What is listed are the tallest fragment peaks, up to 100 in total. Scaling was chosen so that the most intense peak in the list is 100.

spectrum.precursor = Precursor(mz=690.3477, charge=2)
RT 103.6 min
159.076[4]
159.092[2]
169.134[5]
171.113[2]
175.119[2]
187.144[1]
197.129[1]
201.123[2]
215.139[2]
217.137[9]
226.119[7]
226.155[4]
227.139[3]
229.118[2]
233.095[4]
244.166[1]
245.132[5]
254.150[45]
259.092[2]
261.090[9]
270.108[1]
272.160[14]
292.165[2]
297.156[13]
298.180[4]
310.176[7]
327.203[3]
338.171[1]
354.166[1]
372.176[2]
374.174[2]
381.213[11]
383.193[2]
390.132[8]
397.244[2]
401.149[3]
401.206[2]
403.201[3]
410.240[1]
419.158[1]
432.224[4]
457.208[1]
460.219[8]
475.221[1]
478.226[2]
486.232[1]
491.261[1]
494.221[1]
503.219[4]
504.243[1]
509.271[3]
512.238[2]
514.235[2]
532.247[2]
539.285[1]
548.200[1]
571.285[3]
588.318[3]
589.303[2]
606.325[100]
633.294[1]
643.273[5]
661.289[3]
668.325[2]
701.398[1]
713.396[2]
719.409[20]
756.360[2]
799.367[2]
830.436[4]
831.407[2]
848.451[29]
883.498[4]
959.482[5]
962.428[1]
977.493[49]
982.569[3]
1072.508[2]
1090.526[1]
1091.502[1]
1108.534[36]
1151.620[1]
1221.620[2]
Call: GTIMEEIPQAYK - 0.99
Mods: none | Elemental formula: C61H98N14O20S | Theoretical neutral mass: 1378.6803 Da | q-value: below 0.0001 | Observed mass: 1378.681 Da
Peak annotations: 310.176 -> y2, 381.213 -> y3, 509.271 -> y4, 606.325 -> y5, 719.409 -> y6, 848.451 -> y7, 977.493 -> y8, 1108.534 -> y9, 1221.620 -> y10, 159.076 -> b2, 272.160 -> b3, 403.201 -> b4, 532.247 -> b5, 661.289 -> b6, 292.165 -> y2-H2O, 491.261 -> y4-H2O, 589.303 -> y5-NH3, 830.436 -> y7-H2O, 959.482 -> y8-H2O, 1090.526 -> y9-H2O, 1091.502 -> y9-NH3, 254.150 -> b3-H2O, 514.235 -> b5-H2O, 643.273 -> b6-H2O, 756.360 -> b7-H2O, 244.166 -> a3, 633.294 -> a6, 187.144 -> int(TI-CO), 197.129 -> int(TI-H2O), 215.139 -> int(TI), 217.137 -> int(IM-CO), 226.119 -> int(PQ), 233.095 -> int(ME-CO), 245.132 -> int(IM), 259.092 -> int(EE), 261.090 -> int(ME), 297.156 -> int(PQA), 354.166 -> int(EEI-H2O), 372.176 -> int(EEI), 374.174 -> int(IME), 390.132 -> int(MEE), 410.240 -> int(IPQA), 460.219 -> int(PQAY), 475.221 -> int(TIME), 503.219 -> int(IMEE)

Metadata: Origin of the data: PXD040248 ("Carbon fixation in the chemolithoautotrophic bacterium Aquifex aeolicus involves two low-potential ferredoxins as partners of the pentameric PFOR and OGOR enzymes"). Sample origin: Aquifex aeolicus. The sample: strain: VF5; material: cells; medium: SME mineral medium with thiosulfate under H2/CO2; time: late exponential phase; extract: total protein extract (5% SDS), S-Trap digestion. Protein cleavage by trypsin. Spectra were acquired by HCD fragmentation; the instrument was Q Exactive.